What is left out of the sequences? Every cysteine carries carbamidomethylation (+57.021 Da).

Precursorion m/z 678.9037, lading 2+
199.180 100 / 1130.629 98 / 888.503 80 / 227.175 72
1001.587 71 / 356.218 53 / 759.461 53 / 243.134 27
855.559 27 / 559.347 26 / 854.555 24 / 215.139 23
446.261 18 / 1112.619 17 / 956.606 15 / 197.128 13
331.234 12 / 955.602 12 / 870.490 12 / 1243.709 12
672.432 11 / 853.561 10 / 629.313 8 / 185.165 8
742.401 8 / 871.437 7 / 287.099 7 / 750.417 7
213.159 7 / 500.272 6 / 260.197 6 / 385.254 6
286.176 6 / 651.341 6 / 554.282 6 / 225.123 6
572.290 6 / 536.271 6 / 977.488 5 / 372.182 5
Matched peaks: 260.197 is y2 +IK | 331.234 is y3 +A | 446.261 is y4 +D | 559.347 is y5 +L | 672.432 is y6 +L | 759.461 is y7 +S | 888.503 is y8 +Q[Deamidated] | 1001.587 is y9 +I | 1130.629 is y10 +E | 1243.709 is y11 +L | 227.175 is b2 +LL | 356.218 is b3 +E | 870.490 is y8-H2O | 1112.619 is y10-H2O | 199.180 is a2 | 215.139 is internal-LE-CO | 225.123 is internal-LE-H2O | 243.134 is internal-LE
Leading candidate: LLEIQ[Deamidated]SLLDAIK (prob. 0.99)
Molecular formula: C62H109N13O20 | Calculated monoisotopic mass: 1355.7912 Da | Precursor error: +1.2 ppm | Share of listed intensity explained: 77% | Protein: MORF4 family associated protein 1 like 2 (MRFAP1L2, B2RBV5) | Location: 49-60 | Species: Homo sapiens

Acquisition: Sample origin: Homo sapiens. Experimental condition: run type: fraction series; material: cell lysate tryptic digest; method: 2D SCX-RP UHPLC-MS/MS, long gradients; fraction: SCX 20 mM salt step. Proteolysis was carried out with trypsin. MS/MS fragmentation: HCD.